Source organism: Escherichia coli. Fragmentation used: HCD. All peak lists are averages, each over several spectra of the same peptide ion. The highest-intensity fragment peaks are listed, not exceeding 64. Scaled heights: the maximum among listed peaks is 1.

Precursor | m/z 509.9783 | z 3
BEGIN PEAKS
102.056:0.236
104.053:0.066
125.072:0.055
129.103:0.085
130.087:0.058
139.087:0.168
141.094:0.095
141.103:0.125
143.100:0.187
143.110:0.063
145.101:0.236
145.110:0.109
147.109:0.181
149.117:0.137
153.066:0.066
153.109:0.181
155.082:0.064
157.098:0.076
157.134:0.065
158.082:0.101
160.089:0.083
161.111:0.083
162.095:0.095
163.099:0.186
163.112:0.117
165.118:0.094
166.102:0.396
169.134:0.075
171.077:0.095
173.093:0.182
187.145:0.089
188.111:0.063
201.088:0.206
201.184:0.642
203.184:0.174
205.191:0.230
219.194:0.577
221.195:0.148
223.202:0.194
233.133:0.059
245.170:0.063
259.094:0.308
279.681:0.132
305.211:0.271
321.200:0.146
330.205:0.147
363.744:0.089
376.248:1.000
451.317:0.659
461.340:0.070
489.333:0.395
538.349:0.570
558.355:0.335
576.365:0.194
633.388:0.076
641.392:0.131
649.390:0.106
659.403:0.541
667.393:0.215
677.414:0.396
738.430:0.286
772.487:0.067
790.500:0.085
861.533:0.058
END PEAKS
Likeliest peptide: (itraq8)-AISTIAESK(itraq8)
Certainty: almost certain, 99%
Modified residues: an iTRAQ 8-plex tag on the N-terminus and an iTRAQ 8-plex tag on K9; Molecular formula: C53[13C]14H118N16[15N]2O21; Theoretical neutral mass: 1526.9129 Da; Intensity explained: 44%; Backbone bonds with an ion: 8 of 8; Taxon: Escherichia coli; Order not shown by the fragments: none
Annotated peaks: 451.317 = y1 | 538.349 = y2 | 667.393 = y3 | 738.430 = y4 | 376.248 = b1 | 489.333 = b2 | 576.365 = b3 | 677.414 = b4 | 790.500 = b5 | 861.533 = b6 | 649.390 = y3-H2O | 558.355 = b3-H2O | 659.403 = b4-H2O | 772.487 = b5-H2O | 461.340 = a2 | 102.056 = immonium E | 305.211 = tag ion